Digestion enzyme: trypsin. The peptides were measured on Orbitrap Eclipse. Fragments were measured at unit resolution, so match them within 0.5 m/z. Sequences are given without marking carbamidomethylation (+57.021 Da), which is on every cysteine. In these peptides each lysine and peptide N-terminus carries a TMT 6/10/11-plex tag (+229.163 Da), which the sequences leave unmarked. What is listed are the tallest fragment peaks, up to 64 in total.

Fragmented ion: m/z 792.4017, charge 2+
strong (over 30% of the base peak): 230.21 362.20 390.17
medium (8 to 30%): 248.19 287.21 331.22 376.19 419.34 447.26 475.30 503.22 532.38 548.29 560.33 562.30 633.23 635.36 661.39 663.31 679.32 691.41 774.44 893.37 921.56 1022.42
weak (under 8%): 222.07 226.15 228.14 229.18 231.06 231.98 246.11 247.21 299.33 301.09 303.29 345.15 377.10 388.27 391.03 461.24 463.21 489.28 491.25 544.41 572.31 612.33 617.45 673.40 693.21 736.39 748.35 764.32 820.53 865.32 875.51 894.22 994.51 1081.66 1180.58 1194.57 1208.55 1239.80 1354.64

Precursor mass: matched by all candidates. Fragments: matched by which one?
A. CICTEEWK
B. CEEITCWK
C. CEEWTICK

Answer: A
Matched b and y ions stand at 15 for A, 6 for B and 4 for C.

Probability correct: 0.99
Fragment ions: 362.20 (a1); 376.19 (y1); 377.10 (y1+i); 390.17 (b1); 391.03 (b1+i); 461.24 (y5^2); 475.30 (a2); 503.22 (b2); 532.38 (y6-18^2); 544.41 (y2-18); 562.30 (y2); 635.36 (a3); 663.31 (b3); 673.40 (y3-18); 691.41 (y3); 736.39 (a4); 764.32 (b4); 820.53 (y4); 875.51 (b5-18); 893.37 (b5); 894.22 (b5+i); 921.56 (y5); 994.51 (a6); 1022.42 (b6); 1180.58 (a7); 1194.57 (y7); 1208.55 (b7)